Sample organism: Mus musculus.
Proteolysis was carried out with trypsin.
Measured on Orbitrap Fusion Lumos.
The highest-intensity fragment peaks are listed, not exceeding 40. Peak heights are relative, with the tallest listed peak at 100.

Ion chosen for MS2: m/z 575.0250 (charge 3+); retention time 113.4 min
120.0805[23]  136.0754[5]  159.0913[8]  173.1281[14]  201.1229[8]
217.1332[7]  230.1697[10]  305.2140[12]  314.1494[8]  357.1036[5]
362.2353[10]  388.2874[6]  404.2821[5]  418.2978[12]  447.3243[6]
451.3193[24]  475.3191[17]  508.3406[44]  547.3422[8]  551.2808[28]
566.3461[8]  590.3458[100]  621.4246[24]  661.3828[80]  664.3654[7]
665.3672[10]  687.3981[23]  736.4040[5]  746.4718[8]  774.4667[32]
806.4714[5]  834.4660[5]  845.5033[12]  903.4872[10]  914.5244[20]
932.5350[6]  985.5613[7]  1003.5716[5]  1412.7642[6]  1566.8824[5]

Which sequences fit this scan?
- [TMTpro]-IENIASAVLGK[TMTpro], almost certain, 99%

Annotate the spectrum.
305.2140 -> intact tag | 418.2978 -> b1 | 451.3193 -> y1 | 508.3406 -> y2 | 547.3422 -> b2 | 621.4246 -> y3 | 661.3828 -> b3 | 746.4718 -> a4 | 774.4667 -> b4 | 845.5033 -> b5 | 914.5244 -> b6-H2O | 932.5350 -> b6 | 985.5613 -> b7-H2O | 1003.5716 -> b7